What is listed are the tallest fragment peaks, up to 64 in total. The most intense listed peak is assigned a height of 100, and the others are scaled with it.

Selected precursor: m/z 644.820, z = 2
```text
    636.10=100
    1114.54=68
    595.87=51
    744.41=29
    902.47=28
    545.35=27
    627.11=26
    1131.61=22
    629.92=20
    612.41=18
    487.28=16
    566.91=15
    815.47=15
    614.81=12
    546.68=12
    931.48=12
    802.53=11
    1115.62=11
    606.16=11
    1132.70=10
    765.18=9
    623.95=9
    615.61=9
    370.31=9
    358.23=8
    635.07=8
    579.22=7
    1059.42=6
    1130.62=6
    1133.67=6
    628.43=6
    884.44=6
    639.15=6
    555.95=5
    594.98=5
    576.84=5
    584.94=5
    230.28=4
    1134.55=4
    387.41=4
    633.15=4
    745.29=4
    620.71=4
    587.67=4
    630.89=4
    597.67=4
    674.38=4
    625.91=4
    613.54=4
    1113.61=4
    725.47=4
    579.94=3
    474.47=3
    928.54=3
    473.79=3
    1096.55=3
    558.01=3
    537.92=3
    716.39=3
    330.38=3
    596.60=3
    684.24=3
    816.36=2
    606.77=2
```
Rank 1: [TMT6plex]-QEQEASPDR (confidence 0.99)
Share of listed intensity explained: 50%
Bond coverage: 7 of 8
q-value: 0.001
Protein's organism: Homo sapiens
Stretches of unproven order: P7-D8
Interpreted peaks:
ion	m/z
a1	330.38
b1	358.23
y3-NH3	370.31
b2	487.28
y5	545.35
p-H2O++	636.10
y6	674.38
a4	716.39
b4	744.41
b4 isotope	745.29
y7	802.53
b5	815.47
b5 isotope	816.36
b6-H2O	884.44
b6	902.47
y8	931.48
b8-H2O	1096.55
b8	1114.54
b8 isotope	1115.62

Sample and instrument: Biological source: Homo sapiens. Protease used: trypsin. The peptide ions were fragmented by CID; the mass spectrometer was Orbitrap Fusion Lumos. The fragment scans are low resolution (about ±0.5 m/z).